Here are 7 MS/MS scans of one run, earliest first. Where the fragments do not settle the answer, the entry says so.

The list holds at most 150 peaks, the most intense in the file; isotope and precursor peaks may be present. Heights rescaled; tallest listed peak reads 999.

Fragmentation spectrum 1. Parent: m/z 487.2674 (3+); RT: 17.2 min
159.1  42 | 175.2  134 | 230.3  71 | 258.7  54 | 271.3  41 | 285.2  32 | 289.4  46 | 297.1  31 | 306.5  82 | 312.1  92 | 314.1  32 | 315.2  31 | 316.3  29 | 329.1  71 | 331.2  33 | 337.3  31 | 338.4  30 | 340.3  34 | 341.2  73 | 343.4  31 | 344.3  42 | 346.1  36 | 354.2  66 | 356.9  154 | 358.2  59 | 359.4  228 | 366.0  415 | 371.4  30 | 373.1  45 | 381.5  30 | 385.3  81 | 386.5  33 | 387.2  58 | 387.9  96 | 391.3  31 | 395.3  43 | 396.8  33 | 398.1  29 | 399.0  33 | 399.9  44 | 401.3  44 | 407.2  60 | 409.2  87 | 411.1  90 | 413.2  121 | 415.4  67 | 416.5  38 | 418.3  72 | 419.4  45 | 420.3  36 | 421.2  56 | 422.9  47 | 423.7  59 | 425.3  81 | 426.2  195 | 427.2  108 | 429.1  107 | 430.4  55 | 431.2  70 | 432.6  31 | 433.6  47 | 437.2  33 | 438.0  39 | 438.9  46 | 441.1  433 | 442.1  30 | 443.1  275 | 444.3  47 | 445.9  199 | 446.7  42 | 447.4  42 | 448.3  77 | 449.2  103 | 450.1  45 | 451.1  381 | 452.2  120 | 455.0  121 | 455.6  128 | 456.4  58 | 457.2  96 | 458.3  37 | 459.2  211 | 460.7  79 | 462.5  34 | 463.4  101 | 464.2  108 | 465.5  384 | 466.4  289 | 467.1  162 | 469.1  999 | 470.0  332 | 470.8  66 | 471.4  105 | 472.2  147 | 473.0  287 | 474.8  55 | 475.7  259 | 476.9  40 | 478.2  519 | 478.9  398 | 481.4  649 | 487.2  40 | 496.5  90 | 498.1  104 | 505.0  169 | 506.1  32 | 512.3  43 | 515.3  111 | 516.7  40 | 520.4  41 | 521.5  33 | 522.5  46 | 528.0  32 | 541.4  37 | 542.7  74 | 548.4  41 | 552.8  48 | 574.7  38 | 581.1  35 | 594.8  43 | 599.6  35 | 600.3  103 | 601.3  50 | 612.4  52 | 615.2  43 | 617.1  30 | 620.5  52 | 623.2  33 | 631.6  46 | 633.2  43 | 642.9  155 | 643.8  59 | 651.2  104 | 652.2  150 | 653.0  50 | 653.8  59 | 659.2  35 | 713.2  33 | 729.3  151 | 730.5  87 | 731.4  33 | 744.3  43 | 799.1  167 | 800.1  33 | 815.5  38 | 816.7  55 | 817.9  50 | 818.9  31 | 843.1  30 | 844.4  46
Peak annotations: no assignments
Peptide call: no reliable match

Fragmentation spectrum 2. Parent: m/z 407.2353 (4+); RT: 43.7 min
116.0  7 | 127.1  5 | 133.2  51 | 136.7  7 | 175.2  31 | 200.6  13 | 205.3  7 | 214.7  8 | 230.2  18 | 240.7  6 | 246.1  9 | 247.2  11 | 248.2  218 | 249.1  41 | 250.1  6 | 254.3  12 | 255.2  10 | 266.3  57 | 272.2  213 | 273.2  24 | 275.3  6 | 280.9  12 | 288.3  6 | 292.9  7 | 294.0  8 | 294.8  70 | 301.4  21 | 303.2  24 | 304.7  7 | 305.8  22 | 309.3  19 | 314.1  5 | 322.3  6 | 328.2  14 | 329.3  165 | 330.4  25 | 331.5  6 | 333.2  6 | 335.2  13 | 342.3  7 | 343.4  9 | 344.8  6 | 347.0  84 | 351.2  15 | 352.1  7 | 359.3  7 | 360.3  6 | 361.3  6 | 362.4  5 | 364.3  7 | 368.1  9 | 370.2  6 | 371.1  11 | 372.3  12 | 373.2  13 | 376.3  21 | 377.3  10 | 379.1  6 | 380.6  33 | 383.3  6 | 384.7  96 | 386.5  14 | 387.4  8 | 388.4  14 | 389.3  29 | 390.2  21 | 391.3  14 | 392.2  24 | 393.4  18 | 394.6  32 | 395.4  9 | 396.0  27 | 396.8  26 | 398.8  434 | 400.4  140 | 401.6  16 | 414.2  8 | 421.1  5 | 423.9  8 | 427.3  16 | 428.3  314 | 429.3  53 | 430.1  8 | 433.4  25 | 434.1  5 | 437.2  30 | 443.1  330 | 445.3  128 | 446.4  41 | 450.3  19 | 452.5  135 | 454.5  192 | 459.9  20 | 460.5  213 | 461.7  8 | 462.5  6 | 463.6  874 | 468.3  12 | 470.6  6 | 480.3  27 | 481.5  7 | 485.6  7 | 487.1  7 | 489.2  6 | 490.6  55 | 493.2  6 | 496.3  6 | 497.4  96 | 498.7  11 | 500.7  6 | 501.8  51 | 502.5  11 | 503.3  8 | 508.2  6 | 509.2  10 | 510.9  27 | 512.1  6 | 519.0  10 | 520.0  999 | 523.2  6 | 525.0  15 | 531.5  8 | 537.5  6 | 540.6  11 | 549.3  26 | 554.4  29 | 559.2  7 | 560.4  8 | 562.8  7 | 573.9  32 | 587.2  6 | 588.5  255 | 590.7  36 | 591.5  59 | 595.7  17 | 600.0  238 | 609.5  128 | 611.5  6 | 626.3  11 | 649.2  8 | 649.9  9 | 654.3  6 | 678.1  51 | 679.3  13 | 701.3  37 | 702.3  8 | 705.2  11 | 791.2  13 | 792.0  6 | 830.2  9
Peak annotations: no assignments
Peptide call: no confident match

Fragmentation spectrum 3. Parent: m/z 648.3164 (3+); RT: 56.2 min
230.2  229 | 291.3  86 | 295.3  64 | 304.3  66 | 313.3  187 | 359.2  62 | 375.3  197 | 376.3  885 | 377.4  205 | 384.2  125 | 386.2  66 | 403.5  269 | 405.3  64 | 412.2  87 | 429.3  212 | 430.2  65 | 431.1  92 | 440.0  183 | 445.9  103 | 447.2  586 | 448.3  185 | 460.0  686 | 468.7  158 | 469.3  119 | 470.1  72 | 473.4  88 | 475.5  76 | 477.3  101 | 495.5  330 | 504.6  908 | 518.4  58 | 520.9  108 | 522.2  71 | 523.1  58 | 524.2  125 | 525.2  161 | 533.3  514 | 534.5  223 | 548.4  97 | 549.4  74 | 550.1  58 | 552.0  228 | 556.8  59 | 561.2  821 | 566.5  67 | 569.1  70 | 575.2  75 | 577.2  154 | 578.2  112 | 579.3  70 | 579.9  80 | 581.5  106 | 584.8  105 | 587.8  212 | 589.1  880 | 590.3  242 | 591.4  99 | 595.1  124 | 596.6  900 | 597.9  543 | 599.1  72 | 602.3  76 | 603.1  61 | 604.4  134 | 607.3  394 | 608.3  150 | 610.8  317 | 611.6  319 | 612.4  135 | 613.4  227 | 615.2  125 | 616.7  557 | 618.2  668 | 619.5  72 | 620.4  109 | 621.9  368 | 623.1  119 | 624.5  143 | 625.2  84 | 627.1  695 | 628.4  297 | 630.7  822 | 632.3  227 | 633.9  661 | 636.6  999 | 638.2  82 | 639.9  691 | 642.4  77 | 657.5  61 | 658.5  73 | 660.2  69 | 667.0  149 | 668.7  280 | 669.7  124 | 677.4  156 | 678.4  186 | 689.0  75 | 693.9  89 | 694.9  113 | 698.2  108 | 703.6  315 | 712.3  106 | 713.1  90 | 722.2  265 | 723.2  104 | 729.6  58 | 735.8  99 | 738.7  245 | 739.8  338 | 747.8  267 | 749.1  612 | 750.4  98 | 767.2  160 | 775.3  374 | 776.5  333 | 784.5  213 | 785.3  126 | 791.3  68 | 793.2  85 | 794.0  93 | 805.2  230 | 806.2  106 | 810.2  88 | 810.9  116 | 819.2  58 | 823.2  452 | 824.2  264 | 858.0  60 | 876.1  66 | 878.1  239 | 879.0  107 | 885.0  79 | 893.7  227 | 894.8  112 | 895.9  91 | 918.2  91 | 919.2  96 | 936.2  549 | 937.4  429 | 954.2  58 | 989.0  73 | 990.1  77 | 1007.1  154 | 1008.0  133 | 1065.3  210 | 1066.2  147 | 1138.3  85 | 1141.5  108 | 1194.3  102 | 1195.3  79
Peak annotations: no assignments
Peptide call: none found

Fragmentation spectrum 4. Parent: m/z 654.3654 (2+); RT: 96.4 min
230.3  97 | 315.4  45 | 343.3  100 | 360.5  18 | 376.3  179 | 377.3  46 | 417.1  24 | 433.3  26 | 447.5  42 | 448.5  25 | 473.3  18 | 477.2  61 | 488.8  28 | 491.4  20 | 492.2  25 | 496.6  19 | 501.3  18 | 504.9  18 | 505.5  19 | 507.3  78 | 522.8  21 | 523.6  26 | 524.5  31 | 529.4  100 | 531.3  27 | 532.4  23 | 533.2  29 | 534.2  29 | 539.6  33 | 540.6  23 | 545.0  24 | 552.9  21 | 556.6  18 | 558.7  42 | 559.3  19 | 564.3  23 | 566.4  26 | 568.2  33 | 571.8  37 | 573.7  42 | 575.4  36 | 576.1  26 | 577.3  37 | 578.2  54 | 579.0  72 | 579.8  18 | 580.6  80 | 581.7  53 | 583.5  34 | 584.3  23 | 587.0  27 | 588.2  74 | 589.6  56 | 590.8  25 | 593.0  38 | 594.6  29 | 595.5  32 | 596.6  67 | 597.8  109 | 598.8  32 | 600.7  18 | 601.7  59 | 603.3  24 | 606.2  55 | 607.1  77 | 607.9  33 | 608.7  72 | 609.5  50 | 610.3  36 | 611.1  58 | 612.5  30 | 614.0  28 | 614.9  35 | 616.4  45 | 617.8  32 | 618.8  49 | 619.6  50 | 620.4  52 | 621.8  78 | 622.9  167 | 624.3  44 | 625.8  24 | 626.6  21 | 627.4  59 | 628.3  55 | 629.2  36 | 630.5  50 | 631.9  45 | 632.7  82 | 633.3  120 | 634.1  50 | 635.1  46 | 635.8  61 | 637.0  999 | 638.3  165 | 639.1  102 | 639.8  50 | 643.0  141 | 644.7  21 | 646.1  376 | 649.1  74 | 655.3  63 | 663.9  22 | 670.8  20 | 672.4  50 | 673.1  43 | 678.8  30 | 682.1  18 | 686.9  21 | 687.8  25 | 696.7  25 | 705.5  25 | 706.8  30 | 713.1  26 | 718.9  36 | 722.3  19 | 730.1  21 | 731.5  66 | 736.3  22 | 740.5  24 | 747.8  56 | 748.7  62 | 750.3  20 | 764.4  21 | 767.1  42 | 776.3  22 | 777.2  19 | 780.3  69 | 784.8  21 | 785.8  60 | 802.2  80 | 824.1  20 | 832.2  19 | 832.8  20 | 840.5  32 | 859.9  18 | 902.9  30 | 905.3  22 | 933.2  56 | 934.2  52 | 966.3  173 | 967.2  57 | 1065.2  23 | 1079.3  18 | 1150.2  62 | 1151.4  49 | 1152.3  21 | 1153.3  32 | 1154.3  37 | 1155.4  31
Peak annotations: no assignments
Peptide call: unknown

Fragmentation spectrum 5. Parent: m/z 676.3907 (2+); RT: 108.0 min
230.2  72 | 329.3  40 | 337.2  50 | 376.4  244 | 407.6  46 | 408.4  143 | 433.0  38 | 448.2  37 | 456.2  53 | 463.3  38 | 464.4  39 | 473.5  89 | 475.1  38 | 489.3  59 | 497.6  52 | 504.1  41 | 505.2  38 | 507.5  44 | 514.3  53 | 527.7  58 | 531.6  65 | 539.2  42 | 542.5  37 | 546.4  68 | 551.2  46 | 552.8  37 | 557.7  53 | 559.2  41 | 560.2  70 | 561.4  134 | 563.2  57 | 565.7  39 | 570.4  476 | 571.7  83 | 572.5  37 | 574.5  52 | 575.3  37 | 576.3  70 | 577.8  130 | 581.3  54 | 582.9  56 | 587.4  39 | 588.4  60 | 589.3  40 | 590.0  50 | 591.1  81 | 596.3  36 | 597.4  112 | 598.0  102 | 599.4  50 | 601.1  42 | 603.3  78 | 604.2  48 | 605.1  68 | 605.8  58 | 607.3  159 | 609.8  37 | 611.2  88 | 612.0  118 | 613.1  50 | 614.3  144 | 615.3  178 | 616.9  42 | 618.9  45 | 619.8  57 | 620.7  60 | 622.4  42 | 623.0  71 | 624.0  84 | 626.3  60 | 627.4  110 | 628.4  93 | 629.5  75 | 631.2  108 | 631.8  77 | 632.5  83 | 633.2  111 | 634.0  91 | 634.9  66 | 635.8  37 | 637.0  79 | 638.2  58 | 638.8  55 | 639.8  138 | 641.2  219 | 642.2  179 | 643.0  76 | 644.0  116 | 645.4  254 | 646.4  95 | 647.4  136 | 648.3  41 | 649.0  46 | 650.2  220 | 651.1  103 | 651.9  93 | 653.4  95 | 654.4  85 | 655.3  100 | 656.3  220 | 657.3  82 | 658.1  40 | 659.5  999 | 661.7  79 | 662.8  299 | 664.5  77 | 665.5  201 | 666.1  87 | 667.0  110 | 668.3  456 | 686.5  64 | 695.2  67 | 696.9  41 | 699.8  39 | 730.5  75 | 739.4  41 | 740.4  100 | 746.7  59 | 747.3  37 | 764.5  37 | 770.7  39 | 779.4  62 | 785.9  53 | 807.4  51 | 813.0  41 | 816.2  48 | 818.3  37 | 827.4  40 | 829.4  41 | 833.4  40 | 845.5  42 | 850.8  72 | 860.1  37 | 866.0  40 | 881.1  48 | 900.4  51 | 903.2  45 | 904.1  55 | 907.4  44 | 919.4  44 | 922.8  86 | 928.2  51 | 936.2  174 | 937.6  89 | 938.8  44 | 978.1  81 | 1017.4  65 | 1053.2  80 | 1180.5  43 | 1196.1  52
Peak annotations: no assignments
Peptide call: unknown

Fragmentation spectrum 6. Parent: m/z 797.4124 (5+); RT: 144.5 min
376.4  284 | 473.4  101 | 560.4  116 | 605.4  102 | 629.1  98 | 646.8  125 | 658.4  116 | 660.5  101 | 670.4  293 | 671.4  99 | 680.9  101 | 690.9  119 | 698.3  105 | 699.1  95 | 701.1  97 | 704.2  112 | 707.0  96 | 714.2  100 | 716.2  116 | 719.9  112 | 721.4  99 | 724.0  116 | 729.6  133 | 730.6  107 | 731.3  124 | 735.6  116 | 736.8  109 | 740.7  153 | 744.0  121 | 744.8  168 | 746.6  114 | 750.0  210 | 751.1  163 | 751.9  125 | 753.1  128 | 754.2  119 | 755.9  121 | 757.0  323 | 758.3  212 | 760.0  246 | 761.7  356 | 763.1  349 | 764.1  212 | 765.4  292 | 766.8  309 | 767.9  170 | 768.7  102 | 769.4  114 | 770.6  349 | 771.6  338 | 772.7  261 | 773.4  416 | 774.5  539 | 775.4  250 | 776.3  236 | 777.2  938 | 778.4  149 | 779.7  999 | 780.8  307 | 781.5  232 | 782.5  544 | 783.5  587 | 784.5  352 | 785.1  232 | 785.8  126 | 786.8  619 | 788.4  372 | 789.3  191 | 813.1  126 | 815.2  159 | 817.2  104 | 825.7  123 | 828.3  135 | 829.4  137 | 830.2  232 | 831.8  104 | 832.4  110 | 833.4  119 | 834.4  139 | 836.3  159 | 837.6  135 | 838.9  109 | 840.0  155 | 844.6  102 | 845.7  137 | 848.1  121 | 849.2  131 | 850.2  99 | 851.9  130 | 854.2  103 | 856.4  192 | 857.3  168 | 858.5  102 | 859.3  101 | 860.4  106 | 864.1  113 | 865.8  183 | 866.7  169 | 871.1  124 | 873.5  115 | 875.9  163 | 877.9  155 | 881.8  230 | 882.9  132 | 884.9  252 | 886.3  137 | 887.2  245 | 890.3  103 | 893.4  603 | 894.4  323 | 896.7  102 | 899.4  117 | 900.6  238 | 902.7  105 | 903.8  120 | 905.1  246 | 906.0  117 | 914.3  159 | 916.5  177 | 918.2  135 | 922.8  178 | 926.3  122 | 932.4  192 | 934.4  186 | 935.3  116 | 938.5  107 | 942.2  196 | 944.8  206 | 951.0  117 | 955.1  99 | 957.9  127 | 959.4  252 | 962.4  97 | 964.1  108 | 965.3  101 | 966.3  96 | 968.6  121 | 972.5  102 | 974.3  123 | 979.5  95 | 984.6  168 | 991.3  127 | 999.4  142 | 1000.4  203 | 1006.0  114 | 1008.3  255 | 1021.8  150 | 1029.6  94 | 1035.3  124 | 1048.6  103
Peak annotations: no assignments
Peptide call: not identified

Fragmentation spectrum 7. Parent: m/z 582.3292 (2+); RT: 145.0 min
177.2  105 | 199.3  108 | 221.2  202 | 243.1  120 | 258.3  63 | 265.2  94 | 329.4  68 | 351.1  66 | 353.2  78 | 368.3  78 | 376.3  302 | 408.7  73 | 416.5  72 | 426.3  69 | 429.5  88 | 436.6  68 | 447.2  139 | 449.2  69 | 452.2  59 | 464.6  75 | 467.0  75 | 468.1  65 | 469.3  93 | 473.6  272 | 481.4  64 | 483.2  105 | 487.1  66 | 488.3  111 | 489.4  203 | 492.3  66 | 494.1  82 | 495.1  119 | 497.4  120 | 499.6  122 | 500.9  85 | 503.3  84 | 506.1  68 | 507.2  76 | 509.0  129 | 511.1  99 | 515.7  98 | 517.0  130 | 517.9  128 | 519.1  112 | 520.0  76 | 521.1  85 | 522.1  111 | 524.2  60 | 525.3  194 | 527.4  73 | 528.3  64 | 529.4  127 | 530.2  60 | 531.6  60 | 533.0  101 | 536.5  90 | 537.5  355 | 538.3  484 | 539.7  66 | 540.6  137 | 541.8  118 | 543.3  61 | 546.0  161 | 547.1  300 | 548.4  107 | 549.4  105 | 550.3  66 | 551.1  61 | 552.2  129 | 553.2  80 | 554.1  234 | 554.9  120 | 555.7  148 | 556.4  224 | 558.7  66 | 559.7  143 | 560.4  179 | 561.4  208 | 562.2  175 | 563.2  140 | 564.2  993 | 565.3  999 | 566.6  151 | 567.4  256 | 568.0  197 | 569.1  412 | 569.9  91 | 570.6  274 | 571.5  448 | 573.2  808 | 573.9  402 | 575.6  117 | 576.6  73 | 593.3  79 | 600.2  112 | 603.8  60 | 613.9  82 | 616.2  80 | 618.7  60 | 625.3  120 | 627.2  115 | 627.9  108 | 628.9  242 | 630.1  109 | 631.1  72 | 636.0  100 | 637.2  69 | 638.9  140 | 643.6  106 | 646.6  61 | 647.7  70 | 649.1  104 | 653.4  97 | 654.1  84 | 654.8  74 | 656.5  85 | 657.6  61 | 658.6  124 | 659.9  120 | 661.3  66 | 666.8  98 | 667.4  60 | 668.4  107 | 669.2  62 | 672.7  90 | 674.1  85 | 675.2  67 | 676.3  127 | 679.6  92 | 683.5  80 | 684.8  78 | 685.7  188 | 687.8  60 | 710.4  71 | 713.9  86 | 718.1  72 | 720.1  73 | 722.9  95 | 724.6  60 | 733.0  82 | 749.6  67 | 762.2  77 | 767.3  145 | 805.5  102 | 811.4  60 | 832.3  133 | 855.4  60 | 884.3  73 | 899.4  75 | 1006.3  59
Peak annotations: no assignments
Peptide call: unidentified

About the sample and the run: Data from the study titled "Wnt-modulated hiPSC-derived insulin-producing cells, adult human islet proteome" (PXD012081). Source organism: Homo sapiens. Sample details: run type: fraction series; material: hiPSC-derived pancreatic endocrine cells and adult pancreatic islets (mixed in TMT pool); extract: basic pH reversed-phase peptide fraction. Digest: trypsin. These are CID spectra acquired on Orbitrap Fusion. Low-resolution MS/MS; allow 0.5 m/z on fragment masses.